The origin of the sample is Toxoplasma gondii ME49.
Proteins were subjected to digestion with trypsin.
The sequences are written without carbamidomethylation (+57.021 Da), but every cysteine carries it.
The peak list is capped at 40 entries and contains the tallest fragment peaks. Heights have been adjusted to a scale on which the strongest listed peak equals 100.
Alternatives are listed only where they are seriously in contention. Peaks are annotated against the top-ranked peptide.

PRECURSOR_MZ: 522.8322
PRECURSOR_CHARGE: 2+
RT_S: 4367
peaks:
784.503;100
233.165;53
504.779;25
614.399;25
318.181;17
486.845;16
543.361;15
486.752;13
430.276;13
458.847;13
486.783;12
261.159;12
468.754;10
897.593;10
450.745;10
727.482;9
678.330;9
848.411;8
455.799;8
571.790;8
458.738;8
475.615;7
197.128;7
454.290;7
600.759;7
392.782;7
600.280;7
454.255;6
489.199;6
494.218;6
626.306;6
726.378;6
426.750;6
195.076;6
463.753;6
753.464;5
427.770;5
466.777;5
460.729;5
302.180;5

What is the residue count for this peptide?
Peptide length = 10 residues.

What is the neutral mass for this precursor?
1043.650 Da, where the mass equals 2 times (m/z − 1.00728).

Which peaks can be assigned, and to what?
233.165 a2; 261.159 b2; 318.181 b3; 430.276 y4; 543.361 y5; 614.399 y6; 727.482 y7; 784.503 y8; 897.593 y9

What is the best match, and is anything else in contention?
FLGLALALAR
Confidence: 99%

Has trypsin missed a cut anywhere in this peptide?
The peptide contains none.

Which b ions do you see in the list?
b2 and b3.

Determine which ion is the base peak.
The peak at m/z 784.503 is assigned to y8, which represents the last 8 residues (GLALALAR), charge 1+.

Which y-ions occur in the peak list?
y4, y5, y6, y7, y8 and y9.